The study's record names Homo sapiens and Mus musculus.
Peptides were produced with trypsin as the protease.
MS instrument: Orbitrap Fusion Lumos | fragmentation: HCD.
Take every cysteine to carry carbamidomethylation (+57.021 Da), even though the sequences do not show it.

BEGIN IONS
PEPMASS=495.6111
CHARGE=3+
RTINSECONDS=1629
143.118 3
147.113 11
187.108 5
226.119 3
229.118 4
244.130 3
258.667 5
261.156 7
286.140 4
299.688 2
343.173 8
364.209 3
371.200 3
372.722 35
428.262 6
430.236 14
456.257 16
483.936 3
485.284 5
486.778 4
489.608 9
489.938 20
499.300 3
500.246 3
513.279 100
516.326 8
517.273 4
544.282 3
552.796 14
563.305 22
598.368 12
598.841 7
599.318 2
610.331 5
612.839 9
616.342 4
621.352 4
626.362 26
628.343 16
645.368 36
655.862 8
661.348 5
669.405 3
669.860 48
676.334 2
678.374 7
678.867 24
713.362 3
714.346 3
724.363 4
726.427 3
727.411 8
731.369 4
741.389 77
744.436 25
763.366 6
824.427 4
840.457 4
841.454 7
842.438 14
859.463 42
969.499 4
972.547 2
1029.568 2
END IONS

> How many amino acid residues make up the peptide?
13 residues long.

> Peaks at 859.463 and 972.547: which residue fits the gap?
The step is 113.084; leucine or isoleucine (L/I) has residue mass 113.084 and matches it.

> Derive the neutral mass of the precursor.
It comes to 1483.811 Da, via (m/z − 1.00728) × 3.

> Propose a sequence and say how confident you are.
REGLGLDVERVNK
Reliability: 0.99

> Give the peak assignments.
{"b5": 513.279, "b7": 741.389, "b12²⁺": 669.860, "y7": 859.463, "y5": 645.368, "y6²⁺": 372.722, "b6": 626.362, "y6": 744.436, "b10²⁺": 563.305, "precursor-NH3³⁺": 489.938, "b4": 456.257, "y5-NH3": 628.343, "y7²⁺": 430.236, "y7-NH3": 842.438, "a6": 598.368, "y1": 147.113, "b11²⁺": 612.839, "precursor-H2O³⁺": 489.608, "y12-H2O²⁺": 655.862, "b3": 343.173, "y6-NH3": 727.411, "y4": 516.326, "y7-H2O": 841.454, "y2": 261.156, "a4": 428.262, "y4²⁺": 258.667, "a5": 485.284, "b12-NH3²⁺": 661.348, "y8²⁺": 486.778, "b8": 840.457, "b9": 969.499, "internal LD": 229.118, "internal GLD": 286.140, "b7-NH3": 724.363, "y6-NH3²⁺": 364.209, "y4-NH3": 499.300, "b7²⁺": 371.200, "y6-H2O": 726.427, "internal DVER": 500.246, "y2-NH3": 244.130, "y8": 972.547, "y9": 1029.568}

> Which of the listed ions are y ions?
y1, y2, y4, y5, y6, y7, y8 and y9.

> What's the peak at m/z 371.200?
m/z 371.200 = b7²⁺; the first 7 residues (REGLGLD), charge 2+.